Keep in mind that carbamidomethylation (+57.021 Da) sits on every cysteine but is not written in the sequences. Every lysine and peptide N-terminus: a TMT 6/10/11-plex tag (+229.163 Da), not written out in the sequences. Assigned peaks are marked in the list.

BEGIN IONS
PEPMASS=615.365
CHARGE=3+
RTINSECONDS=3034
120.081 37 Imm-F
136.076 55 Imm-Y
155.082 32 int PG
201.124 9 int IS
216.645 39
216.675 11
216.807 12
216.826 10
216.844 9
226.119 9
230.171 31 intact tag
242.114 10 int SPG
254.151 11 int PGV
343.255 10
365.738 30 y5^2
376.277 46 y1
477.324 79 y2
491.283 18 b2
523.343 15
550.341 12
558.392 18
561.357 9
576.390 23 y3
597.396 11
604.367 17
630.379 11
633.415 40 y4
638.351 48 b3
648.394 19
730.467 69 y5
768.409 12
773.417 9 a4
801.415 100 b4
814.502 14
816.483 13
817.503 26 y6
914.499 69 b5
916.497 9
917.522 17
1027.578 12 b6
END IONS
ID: NFFYIISPGVTK - 99%
Formula: C84[13C]8H140N16[15N]2O21
Calculated mass: 1843.0650 Da
Intensity explained: 73%
Species: Rattus norvegicus
Neutral mass: 1843.073 Da

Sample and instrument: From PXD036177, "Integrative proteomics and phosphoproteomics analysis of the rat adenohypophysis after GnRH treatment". Source organism: Rattus norvegicus. Conditions of this sample: material: adenohypophysis; multiplexed conditions: negative control and GnRH (gonadorelin) treated. The digesting enzyme was trypsin. Acquired on Q Exactive HF with HCD.